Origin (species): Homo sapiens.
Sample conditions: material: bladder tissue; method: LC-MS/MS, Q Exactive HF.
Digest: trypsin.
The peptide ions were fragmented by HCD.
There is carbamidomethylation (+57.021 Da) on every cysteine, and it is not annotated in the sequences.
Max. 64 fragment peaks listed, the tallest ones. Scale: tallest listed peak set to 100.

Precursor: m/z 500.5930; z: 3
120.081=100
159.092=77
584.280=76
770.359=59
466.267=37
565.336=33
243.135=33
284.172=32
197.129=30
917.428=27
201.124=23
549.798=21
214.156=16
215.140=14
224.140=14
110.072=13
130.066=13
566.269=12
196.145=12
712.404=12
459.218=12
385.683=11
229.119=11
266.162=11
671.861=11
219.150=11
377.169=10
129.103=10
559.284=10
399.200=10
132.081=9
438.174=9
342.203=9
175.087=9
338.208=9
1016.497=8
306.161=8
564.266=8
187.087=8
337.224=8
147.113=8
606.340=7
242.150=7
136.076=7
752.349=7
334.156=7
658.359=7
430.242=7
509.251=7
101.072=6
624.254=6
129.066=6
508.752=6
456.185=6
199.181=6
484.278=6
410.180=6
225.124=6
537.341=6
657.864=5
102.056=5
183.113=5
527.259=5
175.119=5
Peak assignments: imm. F (120.081) | imm. W (159.092) | y5+ (584.280) | y6+ (770.359) | b4-H2O+ (466.267) | b5-H2O+ (565.336) | LE internal (243.135) | y2+ (284.172) | y7+ (917.428) | EV-CO internal (201.124) | a2+ (214.156) | LE-CO internal (215.140) | b2-H2O+ (224.140) | imm. H (110.072) | y5-H2O+ (566.269) | b6-H2O+ (712.404) | y7++ (459.218) | y6++ (385.683) | EV internal (229.119) | y2-H2O+ (266.162) | y6-NH3++ (377.169) | y1-H2O+ (129.103) | y3+ (399.200) | GQDH internal (438.174) | LEV internal (342.203) | b3-NH3+ (338.208) | y8+ (1016.497) | FW-CO internal (306.161) | y9-H2O++ (564.266) | b3-H2O+ (337.224) | y1+ (147.113) | b2+ (242.150) | y6-H2O+ (752.349) | FW internal (334.156) | y4-H2O+ (509.251) | a1+ (101.072) | y8++ (508.752) | b4+ (484.278) | b2-NH3+ (225.124) | imm. E (102.056) | y4+ (527.259)
Candidates, best first: {"QLLEVFWGQDHK": "secure"}
Modified residues: none
Molecular formula: C70H102N18O19
Intensity explained: 79%
Bond coverage: 9 of 11
From protein: Protein KHNYN (KHNYN, O15037)
Position in protein: 641-652
Neutral mass: 1498.757 Da
Order not fixed by the main ion series: Q1-L2, L3-E4